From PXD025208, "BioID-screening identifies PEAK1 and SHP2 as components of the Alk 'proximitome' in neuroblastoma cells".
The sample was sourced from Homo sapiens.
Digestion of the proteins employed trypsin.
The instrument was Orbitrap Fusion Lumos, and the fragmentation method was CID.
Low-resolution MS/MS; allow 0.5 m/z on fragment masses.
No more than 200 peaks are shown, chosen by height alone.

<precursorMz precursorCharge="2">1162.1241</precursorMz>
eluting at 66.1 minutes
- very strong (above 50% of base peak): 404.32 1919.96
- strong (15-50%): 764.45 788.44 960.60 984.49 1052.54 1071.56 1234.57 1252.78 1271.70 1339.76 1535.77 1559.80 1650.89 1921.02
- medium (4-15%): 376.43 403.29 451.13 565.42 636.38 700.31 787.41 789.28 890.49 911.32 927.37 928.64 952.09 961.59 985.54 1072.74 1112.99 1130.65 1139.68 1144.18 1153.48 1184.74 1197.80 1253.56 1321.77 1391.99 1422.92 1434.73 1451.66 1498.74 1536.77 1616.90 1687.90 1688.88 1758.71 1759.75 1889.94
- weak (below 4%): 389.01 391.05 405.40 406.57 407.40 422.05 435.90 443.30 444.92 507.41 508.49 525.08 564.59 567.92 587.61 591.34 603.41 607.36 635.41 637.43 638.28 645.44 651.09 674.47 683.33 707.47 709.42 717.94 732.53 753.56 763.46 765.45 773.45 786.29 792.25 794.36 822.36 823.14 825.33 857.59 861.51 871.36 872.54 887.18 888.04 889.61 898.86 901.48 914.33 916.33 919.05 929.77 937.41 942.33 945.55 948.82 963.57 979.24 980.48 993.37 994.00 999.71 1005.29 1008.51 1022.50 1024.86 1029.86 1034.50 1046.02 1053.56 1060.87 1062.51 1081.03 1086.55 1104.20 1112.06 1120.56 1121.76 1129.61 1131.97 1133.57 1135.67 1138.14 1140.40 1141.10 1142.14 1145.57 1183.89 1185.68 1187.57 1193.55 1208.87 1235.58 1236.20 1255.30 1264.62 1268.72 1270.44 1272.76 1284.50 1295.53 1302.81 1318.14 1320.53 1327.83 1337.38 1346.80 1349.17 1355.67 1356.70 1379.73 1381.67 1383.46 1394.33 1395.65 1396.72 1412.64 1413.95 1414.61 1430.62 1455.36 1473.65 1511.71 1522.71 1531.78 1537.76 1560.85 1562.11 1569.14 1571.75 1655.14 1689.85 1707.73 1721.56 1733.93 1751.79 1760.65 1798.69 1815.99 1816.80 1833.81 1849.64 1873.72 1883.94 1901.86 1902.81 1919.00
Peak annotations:
508.49,y2
565.42,y3
636.38,y4
707.47,y5
764.45,y6
927.37,y7
984.49,y8
1071.56,y9
1184.74,y10
1271.70,y11
1434.73,y12
717.94,y12 2+
1535.77,y13
1650.89,y14
1751.79,y15
1919.96,y17
960.60,y17 2+
404.32,b1
788.44,b5
1052.54,b7
1139.68,b8
1252.78,b9
1339.76,b10
1396.72,b11
1559.80,b12
1616.90,b13
1687.90,b14
1815.99,b16
1034.50,b7-H2O
1234.57,b9-H2O
1321.77,b10-H2O
376.43,a1
1531.78,a12
405.40,b1 M+1
637.43,y4 M+1
765.45,y6 M+1
789.28,b5 M+1
985.54,y8 M+1
1072.74,y9 M+1
1185.68,y10 M+1
1235.58,b9-H2O M+1
1272.76,y11 M+1
1536.77,y13 M+1
1560.85,b12 M+1
1688.88,b14 M+1
1816.80,b16 M+1
1921.02,y17 M+1
Best hit: (+304.21)-VPATDTYSISGYGAAGGK(+304.21) (prob. 99%)
Molecular formula: C91[13C]14H165N21[15N]4O33
Calculated monoisotopic mass: 2322.2353 Da
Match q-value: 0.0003
Protein: ALK tyrosine kinase receptor (ALK, Q9UM73)
Protein's organism: Homo sapiens